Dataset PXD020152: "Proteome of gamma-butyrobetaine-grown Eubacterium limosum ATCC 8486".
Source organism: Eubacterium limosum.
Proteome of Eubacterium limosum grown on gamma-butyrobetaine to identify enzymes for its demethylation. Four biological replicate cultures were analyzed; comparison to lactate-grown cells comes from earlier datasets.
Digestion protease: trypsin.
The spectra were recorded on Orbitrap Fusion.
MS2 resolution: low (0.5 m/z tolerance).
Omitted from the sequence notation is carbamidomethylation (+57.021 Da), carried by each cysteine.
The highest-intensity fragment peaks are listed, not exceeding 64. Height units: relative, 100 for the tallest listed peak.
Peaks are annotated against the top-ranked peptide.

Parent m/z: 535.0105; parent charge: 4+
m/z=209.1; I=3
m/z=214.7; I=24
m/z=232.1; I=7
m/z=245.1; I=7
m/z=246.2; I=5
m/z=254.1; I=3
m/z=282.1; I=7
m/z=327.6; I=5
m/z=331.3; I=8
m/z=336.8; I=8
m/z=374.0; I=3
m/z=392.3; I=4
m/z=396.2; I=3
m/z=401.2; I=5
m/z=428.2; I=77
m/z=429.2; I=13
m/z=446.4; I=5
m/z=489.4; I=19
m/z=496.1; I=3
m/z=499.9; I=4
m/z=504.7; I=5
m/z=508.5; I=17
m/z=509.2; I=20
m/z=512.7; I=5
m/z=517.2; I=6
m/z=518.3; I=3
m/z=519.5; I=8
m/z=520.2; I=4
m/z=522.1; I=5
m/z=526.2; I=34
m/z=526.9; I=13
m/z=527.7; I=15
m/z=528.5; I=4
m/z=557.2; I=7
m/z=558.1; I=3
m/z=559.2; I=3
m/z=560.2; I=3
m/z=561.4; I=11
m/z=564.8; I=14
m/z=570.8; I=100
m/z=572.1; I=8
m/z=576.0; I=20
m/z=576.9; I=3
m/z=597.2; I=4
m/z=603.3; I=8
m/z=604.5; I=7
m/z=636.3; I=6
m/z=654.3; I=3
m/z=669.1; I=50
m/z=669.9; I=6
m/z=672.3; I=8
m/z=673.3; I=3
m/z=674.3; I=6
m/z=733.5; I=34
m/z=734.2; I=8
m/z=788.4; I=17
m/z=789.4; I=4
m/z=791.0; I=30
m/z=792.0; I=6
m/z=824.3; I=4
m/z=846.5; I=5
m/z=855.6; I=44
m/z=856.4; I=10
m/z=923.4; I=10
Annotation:
| m/z | ion |
|---|---|
| 232.1 | y2 +GR |
| 331.3 | y3 +V |
| 428.2 | y4 +P |
| 214.7 | y4²⁺ |
| 557.2 | y5 +E |
| 519.5 | b9²⁺ |
| 576.0 | b10²⁺ +L |
| 669.1 | b12²⁺ +GE |
| 733.5 | b13²⁺ +E |
| 489.4 | b13³⁺ |
| 791.0 | b14²⁺ +D |
| 527.7 | b14³⁺ |
| 855.6 | b15²⁺ +E |
| 570.8 | b15³⁺ |
| 603.3 | b16³⁺ +P |
| 654.3 | y6-H2O |
| 429.2 | y4 13C |
| 558.1 | y5 13C |
Sequence: SHN[+0.9840]GRLEEILGEEDEPVGR (fairly confident)
Calculated mass: 2136.0083 Da; Intensity explained: 59%; Bond coverage: 8 of 18; From protein: YicC family protein (B2M23_10000, A0AAC9QUG9); Position in protein: 228-246; Precursor neutral mass: 2136.013 Da